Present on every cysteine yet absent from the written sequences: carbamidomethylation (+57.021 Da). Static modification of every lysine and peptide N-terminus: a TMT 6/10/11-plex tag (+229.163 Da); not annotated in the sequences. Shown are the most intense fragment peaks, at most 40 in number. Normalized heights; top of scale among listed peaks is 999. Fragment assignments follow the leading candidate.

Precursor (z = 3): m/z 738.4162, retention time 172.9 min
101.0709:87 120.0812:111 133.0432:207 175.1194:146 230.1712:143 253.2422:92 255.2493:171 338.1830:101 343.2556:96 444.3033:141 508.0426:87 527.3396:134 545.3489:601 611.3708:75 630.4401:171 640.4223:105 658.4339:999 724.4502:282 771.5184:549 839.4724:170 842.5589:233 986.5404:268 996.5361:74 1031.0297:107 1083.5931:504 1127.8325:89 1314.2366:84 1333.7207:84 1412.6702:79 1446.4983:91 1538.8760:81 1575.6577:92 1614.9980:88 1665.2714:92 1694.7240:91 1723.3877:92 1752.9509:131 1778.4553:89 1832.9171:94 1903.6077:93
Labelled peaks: 658.4339 (b4), 545.3489 (b3), 771.5184 (b5), 1083.5931 (y9), 724.4502 (y6), 986.5404 (y8), 842.5589 (b6), 133.0432 (immonium C(cam)), 630.4401 (a4), 839.4724 (y7), 175.1194 (y1), 230.1712 (cleaved tag), 444.3033 (b2), 527.3396 (b3-H2O), 120.0812 (immonium F), 640.4223 (b4-H2O), 338.1830 (int(LSH)), 343.2556 (b1), 101.0709 (immonium Q), 611.3708 (y5)
Sequences that fit:
- LTTLLACQPFDLSHLVR: 99%
Modifications: only the fixed ones
Chemical formula: C97[13C]4H166N25[15N]O27S
Intensity explained: 73%
Backbone bonds with an ion: 12 of 16
Protein match: Proline dehydrogenase (A0A3Q2GC45)
Protein's organism: Cyprinodon variegatus
Precursor neutral mass: 2212.227 Da

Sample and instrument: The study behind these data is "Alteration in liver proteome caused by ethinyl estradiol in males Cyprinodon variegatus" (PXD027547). Organism of origin: Cyprinodon variegatus. Sample details: run type: fraction series; material: liver; sex: male; TMT mix: 5 ethinyl estradiol 100 ng/L pools and 5 solvent control (DMSO) pools; time: 7 days exposure. Protease for the digest: trypsin. Spectra from LTQ Orbitrap Elite.